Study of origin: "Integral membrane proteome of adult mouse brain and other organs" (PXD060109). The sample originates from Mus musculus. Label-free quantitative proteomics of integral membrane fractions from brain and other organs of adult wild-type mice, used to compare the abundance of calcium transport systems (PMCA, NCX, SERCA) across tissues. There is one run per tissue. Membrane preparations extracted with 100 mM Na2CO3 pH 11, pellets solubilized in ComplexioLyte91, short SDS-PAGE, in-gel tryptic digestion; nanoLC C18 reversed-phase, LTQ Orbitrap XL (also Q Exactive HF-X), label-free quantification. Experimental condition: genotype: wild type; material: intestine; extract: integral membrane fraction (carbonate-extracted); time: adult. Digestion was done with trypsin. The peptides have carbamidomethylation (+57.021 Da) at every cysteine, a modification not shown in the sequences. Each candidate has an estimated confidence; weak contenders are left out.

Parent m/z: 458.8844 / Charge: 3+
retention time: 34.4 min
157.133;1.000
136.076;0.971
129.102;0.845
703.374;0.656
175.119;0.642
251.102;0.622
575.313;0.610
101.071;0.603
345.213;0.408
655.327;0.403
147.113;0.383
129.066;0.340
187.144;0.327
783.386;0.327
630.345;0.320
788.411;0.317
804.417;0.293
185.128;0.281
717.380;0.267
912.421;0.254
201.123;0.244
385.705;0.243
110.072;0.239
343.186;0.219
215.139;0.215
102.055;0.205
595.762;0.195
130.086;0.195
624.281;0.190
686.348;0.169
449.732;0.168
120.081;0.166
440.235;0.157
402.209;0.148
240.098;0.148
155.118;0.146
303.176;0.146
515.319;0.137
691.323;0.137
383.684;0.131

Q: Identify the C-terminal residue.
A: R, arginine.

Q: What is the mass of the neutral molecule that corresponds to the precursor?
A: Result 1373.631 Da; calc: (m/z − 1.00728) × 3.

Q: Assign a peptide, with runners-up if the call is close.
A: ALDYEQSQQHR
Posterior probability: 98%

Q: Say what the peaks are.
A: 175.119 y1, 440.235 y3, 655.327 y5, 783.386 y6, 912.421 y7, 595.762 y9++, 185.128 b2, 383.684 y6-NH3++, 157.133 a2, 101.071 immonium Q, 102.055 immonium E, 110.072 immonium H, 136.076 immonium Y

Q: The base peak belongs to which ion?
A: Peak m/z 157.133 -> a2: the first 2 residues (AL), charge 1+, minus CO.

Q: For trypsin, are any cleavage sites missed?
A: None.

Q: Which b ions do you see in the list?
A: b2.

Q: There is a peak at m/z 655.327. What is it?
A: Peak m/z 655.327 -> y5: the last 5 residues (SQQHR), charge 1+.